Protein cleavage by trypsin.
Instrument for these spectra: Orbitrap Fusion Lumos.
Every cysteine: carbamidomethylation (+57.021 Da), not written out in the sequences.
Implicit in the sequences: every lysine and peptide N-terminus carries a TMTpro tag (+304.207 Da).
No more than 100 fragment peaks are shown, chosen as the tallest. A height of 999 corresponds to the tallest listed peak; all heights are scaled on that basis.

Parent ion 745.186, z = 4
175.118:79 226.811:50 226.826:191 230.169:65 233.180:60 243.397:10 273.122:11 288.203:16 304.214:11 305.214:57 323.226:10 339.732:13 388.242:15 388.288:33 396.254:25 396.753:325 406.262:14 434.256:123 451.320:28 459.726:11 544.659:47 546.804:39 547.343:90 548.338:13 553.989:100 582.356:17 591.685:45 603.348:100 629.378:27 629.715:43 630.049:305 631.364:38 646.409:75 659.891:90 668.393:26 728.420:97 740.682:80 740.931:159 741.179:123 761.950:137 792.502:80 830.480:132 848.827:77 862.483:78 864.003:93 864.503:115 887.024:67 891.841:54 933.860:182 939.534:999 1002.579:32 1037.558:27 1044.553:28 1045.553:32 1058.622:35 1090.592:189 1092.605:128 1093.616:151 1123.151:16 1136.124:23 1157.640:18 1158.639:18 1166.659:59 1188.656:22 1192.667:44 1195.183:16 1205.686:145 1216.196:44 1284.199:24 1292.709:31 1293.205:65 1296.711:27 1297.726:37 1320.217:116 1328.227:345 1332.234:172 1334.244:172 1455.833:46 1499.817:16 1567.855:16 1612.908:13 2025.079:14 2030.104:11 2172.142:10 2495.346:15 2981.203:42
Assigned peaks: y1 = 175.118 | y2(2+) = 304.214 | y3(2+) = 339.732 | y3(3+) = 226.826 | y4 = 792.502 | y4(2+) = 396.753 | y7 = 1092.605 | y7(2+) = 546.804 | y8 = 1205.686 | y8(2+) = 603.348 | y9(2+) = 659.891 | y10 = 1455.833 | y10(2+) = 728.420 | y11(3+) = 630.049 | y12(3+) = 668.393 | y13(2+) = 1058.622 | y14(2+) = 1123.151 | y15(2+) = 1166.659 | y16(2+) = 1216.196 | y17(3+) = 848.827 | b1 = 434.256 | b2 = 547.343 | b3 = 646.409 | b5 = 862.483 | b7 = 1090.592 | b8(2+) = 761.950 | b9(2+) = 830.480 | b9(3+) = 553.989 | b10(2+) = 887.024 | b10(3+) = 591.685 | b11(3+) = 629.378 | b14(2+) = 1093.616 | y4-17(2+) = 388.242 | y8-17 = 1188.656 | a1 = 406.262 | precursor-18(4+) = 740.682 | precursor-17(4+) = 740.931 | DK internal = 548.338 | whole tag = 305.214 | b11(3+)+i = 629.715 | precursor-17(4+)+i = 741.179
Hits:
* EIVSELDKHIIGQDNAKR	99%
Modified residues: only the fixed ones
Formula: C112[13C]21H224N30[15N]6O39
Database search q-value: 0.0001
Observed mass: 2976.715 Da